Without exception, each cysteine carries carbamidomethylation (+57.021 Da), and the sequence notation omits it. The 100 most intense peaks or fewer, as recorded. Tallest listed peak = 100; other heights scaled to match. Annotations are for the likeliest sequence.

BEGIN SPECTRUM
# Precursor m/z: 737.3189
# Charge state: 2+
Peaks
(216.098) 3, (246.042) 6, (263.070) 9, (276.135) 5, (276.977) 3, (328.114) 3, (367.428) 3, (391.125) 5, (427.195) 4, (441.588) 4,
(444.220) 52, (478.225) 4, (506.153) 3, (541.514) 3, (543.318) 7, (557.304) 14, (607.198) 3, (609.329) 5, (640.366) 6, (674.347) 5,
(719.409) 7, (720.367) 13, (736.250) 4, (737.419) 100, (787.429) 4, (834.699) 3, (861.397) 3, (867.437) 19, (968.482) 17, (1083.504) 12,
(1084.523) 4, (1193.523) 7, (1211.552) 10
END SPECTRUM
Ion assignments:
444.220 → y4
557.304 → y5
720.367 → y6
867.437 → y7
968.482 → y8
1083.504 → y9
1211.552 → y10
263.070 → b2
391.125 → b3
506.153 → b4
607.198 → b5
427.195 → y4-NH3
Match: DM(ox)QDTFYLPGDR (confident, 99%)
Error: -0.6 ppm | Cleavages seen: 7 of 11 | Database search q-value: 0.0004 | Measured neutral mass: 1472.623 Da

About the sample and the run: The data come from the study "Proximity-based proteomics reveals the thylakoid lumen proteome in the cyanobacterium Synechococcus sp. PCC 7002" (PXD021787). Organisms in this study: Synechococcus sp. and Picosynechococcus sp. PCC 7002. APEX2 proximity labelling was used to map the thylakoid lumen proteome of the cyanobacterium Synechococcus sp. PCC 7002. Biotinylated proteins from cells expressing lumen-targeted PsbU-APEX2 were compared with those from cells expressing cytoplasmic GFP-APEX2 (two independent samples each) by label-free proteomics. Experimental condition: strain: PCC 7002; material: cells; medium: A+ medium, 37 °C, continuous light; treatment: biotin-phenol 2.5 mM 30 min then H2O2 10 mM 1 min (APEX2 labelling); extract: streptavidin enrichment of biotinylated proteins, on-bead trypsin digest. The proteins underwent trypsin digestion. For these measurements the instrument was Q Exactive HF-X. Processing: isotope clusters collapsed and converted to charge 1; other peaks left as measured.